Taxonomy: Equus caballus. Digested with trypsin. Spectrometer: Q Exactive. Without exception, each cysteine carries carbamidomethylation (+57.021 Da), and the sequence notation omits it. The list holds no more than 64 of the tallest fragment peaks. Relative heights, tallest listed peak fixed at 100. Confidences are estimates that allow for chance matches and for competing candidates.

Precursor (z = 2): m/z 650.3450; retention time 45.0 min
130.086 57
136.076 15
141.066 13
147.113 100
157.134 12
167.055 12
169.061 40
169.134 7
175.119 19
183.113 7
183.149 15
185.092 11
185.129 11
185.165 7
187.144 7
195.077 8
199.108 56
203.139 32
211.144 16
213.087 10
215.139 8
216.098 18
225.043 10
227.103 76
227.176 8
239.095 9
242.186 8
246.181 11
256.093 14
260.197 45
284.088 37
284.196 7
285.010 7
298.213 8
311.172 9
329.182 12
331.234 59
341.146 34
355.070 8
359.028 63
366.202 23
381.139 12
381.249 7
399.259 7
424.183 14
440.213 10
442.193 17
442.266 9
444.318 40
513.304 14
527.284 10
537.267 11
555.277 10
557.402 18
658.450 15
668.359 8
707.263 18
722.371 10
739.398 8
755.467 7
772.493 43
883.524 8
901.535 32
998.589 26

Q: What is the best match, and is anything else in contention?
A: EGDPENTLLALK
Confidence in the match: confident

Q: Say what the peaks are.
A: 130.086 [y1-NH3], 147.113 [y1], 157.134 [LA-CO internal], 169.061 [b2-H2O], 185.092 [DP-CO internal], 185.129 [LA internal], 187.144 [TL-CO internal], 199.108 [PE-CO internal], 213.087 [DP internal], 215.139 [TL internal], 216.098 [NT internal], 227.103 [PE internal], 227.176 [LL internal], 242.186 [y2-H2O], 260.197 [y2], 284.088 [b3-H2O], 298.213 [LLA internal], 311.172 [NTL-H2O internal], 329.182 [NTL internal], 331.234 [y3], 341.146 [PEN internal], 381.139 [b4-H2O], 399.259 [TLLA internal], 442.193 [PENT internal], 442.266 [y8-H2O 2+], 444.318 [y4], 555.277 [PENTL internal], 557.402 [y5], 658.450 [y6], 668.359 [PENTLL internal], 755.467 [y7-NH3], 772.493 [y7], 883.524 [y8-H2O], 901.535 [y8], 998.589 [y9]

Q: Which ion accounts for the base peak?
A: m/z 147.113 is assigned as y1, that is, the last residue (K), charge 1+.

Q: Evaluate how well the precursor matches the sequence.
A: We calculate m/z 650.3432, so the error is +2.8 ppm.

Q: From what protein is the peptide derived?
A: IQ motif containing GTPase activating protein 2 (IQGAP2, F6V6L8), residues 314 to 325.